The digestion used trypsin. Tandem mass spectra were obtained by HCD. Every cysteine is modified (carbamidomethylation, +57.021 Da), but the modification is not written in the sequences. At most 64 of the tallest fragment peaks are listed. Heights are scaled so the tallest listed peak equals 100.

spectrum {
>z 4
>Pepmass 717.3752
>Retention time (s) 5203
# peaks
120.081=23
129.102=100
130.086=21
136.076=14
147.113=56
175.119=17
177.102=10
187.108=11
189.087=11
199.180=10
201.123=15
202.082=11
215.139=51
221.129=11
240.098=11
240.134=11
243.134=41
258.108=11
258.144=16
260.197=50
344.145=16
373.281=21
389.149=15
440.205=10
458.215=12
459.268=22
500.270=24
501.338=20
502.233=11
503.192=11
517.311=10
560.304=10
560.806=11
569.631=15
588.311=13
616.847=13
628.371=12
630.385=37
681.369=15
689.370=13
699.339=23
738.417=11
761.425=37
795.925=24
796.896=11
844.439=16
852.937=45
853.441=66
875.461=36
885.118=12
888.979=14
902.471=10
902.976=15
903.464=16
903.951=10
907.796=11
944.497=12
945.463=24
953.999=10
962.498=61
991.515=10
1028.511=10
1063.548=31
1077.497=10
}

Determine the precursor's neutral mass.
By the relation M = (m/z − 1.00728) × 4, M is 2865.472 Da.

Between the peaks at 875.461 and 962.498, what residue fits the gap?
Subtraction gives 87.037, which matches the residue mass of serine (S) (87.032).

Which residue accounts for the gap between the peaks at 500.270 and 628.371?
The distance between the peaks is 128.101, which fits the residue mass of lysine (K), 128.095.

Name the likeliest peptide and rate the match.
LEKEKSEFKLELDDVTSNMEQIIK (0.99)

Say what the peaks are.
147.113 y1; 260.197 y2; 373.281 y3; 501.338 y4; 630.385 y5; 761.425 y6; 875.461 y7; 962.498 y8; 1063.548 y9; 243.134 b2; 500.270 b4; 628.371 b5; 844.439 b7; 991.515 b8; 560.304 b9^2+; 616.847 b10^2+; 681.369 b11^2+; 852.937 b14^2+; 902.471 b15^2+; 129.102 y1-18; 130.086 y1-17; 944.497 y8-18; 945.463 y8-17; 215.139 a2; 189.087 internal TS; 201.123 internal VT; 202.082 internal SN; 240.098 internal EQ-18; 240.134 internal EK-18; 258.108 internal EQ; 258.144 internal EK; 344.145 internal LDD; 389.149 internal MEQ; 502.233 internal MEQI; 503.192 internal NMEQ; 120.081 Imm-F; 560.806 b9^2+ iso1; 853.441 b14^2+ iso1; 902.976 b15^2+ iso1

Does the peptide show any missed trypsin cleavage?
Missed cleavage count: 3; located after K3, K5 and K9.

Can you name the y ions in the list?
y1, y2, y3, y4, y5, y6, y7, y8 and y9.

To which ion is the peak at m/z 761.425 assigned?
Peak at m/z 761.425, assigned y6: the last 6 residues (MEQIIK), charge 1+.

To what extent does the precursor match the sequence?
Calculated m/z 717.3743 implies an error of +1.2 ppm.